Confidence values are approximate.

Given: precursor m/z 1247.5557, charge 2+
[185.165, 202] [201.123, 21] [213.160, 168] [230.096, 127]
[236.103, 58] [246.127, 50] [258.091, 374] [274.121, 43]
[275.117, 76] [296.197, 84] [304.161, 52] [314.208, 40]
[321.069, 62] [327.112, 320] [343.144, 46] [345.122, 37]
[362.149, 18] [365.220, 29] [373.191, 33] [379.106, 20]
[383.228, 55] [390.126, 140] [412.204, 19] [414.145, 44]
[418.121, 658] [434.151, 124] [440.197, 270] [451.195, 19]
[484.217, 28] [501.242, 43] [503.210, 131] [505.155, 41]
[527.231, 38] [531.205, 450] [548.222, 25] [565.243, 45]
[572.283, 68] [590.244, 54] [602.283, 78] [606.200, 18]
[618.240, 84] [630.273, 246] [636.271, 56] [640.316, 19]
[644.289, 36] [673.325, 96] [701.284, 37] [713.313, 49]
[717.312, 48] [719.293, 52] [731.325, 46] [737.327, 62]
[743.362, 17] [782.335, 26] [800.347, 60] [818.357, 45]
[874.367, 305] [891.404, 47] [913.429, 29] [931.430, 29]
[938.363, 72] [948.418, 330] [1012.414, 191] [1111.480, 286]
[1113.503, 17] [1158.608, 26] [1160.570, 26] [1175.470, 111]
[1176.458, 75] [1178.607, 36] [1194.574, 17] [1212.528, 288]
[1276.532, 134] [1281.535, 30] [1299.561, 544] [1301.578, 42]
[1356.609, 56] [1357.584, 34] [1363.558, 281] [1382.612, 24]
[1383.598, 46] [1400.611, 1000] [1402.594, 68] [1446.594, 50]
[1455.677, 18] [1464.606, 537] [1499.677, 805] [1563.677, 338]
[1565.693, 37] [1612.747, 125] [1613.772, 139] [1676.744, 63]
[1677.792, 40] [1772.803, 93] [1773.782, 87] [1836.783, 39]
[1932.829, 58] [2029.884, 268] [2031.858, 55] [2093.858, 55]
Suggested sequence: LVTSPC(cam)C(cam)IVTSTYGW(diox)TANM(ox)ER - fairly high, 90%
Mods: carbamidomethylation on C6, carbamidomethylation on C7, dioxidation on W15 and oxidation on M19
Calculated mass: 2493.0974 Da
Precursor error: -0.2 ppm
Backbone bonds with an ion: 16 of 20
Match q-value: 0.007
From protein: Heat shock protein HSP 90-alpha (HSP90AA1, P07900)
Fragment ions: a2 = 185.165, b2 = 213.160, b3-H2O = 296.197, y2 = 304.161, b3 = 314.208, int. SPC(cam)-H2O = 327.112, int. SPC(cam) = 345.122, int. C(cam)IV = 373.191, b4-H2O = 383.228, int. PC(cam)C(cam) = 418.121, int. C(cam)C(cam)I = 434.151, y3 = 451.195, y4-CH4SO = 501.242, int. SPC(cam)C(cam) = 505.155, int. PC(cam)C(cam)I = 531.205, y4-NH3 = 548.222, y4 = 565.243, int. PC(cam)C(cam)IV = 630.273, y5 = 636.271, b6-H2O = 640.316, y6-CH4SO = 673.325, int. PC(cam)C(cam)IVT = 731.325, y6 = 737.327, y13 2+ = 782.335, b7-H2O = 800.347, b7 = 818.357, b8-H2O = 913.429, b8 = 931.430, y7-NH3 = 938.363, y8-CH4SO = 948.418, y8 = 1012.414, y9-CH4SO = 1111.480, y9 = 1175.470, y10-CH4SO = 1212.528, y10 = 1276.532, y11-CH4SO = 1299.561, y11 = 1363.558, y12-CH4SO = 1400.611, y12-H2O = 1446.594, y12 = 1464.606, y13-CH4SO = 1499.677, y13 = 1563.677, y14 = 1676.744, y15 = 1836.783, y16-CH4SO = 1932.829, y17-CH4SO = 2029.884, y17 = 2093.858

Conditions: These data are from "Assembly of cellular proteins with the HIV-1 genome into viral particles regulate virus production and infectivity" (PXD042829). The origin of the sample is Homo sapiens. Experimental condition: strain: SupT1; material: Flag immunoprecipitate from cell lysate. The proteins had been digested by trypsin. Spectra from Q Exactive. Multiply charged fragments may be listed at their singly charged m/z, since the data were charge-deconvoluted.